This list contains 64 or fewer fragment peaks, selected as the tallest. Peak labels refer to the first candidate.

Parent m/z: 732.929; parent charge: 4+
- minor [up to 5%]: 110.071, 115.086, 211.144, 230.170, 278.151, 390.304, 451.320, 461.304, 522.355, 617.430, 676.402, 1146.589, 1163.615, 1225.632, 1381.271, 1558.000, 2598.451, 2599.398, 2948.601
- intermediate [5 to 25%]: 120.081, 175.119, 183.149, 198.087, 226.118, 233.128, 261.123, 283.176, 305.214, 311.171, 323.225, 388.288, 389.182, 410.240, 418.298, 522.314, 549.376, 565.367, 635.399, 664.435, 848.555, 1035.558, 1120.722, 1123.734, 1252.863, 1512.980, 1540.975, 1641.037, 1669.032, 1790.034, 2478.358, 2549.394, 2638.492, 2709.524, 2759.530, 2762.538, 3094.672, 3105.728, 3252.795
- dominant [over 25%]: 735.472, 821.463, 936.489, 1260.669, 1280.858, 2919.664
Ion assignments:
175.119 y1
522.314 y4
635.399 y5
821.463 y7
936.489 y8
1035.558 y9
1163.615 y10
1260.669 y11
418.298 b1
565.367 b2
664.435 b3
735.472 b4
848.555 b5
1280.858 b6
1540.975 b8
1669.032 b9
1146.589 y10-NH3
390.304 a1
1252.863 a6
1512.980 a8
1641.037 a9
183.149 internal-IP-CO
211.144 internal-IP
226.118 internal-QP
233.128 internal-PY-CO
261.123 internal-PY
389.182 internal-PYQ
617.430 internal-AIK[+304.2071]
110.071 imm(H)
120.081 imm(F)
305.214 tag ion
Suggested sequence: [+304.2071]-LFVAIK[+304.2071]PYQPQVDGEIPLHR, confident
Chemical formula: C125[13C]14H220N30[15N]4O34; Theoretical neutral mass: 2927.6882 Da; Matched intensity: 63%; Bond coverage: 15 of 19; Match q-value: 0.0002

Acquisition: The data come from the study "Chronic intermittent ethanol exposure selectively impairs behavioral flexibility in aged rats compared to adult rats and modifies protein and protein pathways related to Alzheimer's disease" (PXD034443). The biological source of the sample is Rattus norvegicus. Recorded for this sample: material: hippocampus; time: aged (70 weeks old at start); tmt mix: ethanol gavage and water gavage rats; fraction: 23. Protease for the digest: trypsin. Mass spectrometer: Q Exactive HF.